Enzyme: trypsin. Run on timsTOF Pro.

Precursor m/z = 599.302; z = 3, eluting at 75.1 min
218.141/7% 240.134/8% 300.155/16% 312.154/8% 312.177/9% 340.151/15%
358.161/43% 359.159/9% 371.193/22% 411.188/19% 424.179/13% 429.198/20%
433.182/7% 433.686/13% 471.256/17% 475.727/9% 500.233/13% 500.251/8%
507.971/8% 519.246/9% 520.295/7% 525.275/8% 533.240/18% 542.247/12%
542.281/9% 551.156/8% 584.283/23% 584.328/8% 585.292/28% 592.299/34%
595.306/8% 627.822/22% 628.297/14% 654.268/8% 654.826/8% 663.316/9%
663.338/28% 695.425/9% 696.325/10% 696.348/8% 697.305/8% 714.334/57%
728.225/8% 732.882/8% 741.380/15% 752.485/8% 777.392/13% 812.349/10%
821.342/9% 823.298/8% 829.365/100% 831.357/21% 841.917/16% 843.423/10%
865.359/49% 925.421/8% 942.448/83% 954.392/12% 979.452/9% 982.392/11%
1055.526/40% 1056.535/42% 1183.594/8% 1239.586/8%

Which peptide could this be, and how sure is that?
LEDIAAELIDQC[+57.0215]LHR
Assignment confidence: 99%

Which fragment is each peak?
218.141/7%[?] 240.134/8%[?] 300.155/16%[DIA internal] 312.154/8%[?] 312.177/9%[y2] 340.151/15%[b3-H2O]
358.161/43%[b3] 359.159/9%[?] 371.193/22%[DIAA internal] 411.188/19%[?] 424.179/13%[?] 429.198/20%[EDIA internal]
433.182/7%[?] 433.686/13%[?] 471.256/17%[?] 475.727/9%[?] 500.233/13%[?] 500.251/8%[?]
507.971/8%[?] 519.246/9%[?] 520.295/7%[?] 525.275/8%[?] 533.240/18%[?] 542.247/12%[?]
542.281/9%[b5] 551.156/8%[?] 584.283/23%[?] 584.328/8%[?] 585.292/28%[y4] 592.299/34%[y9 2+]
595.306/8%[b6-H2O] 627.822/22%[y10 2+] 628.297/14%[?] 654.268/8%[?] 654.826/8%[y11-NH3 2+] 663.316/9%[?]
663.338/28%[y11 2+] 695.425/9%[?] 696.325/10%[y5-NH3] 696.348/8%[?] 697.305/8%[?] 714.334/57%[?]
728.225/8%[?] 732.882/8%[?] 741.380/15%[?] 752.485/8%[?] 777.392/13%[y13 2+] 812.349/10%[?]
821.342/9%[?] 823.298/8%[?] 829.365/100%[?] 831.357/21%[?] 841.917/16%[y14 2+] 843.423/10%[?]
865.359/49%[?] 925.421/8%[?] 942.448/83%[?] 954.392/12%[?] 979.452/9%[?] 982.392/11%[?]
1055.526/40%[?] 1056.535/42%[?] 1183.594/8%[y9] 1239.586/8%[?]

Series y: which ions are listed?
y2, y4, y9, y10, y11, y13 and y14.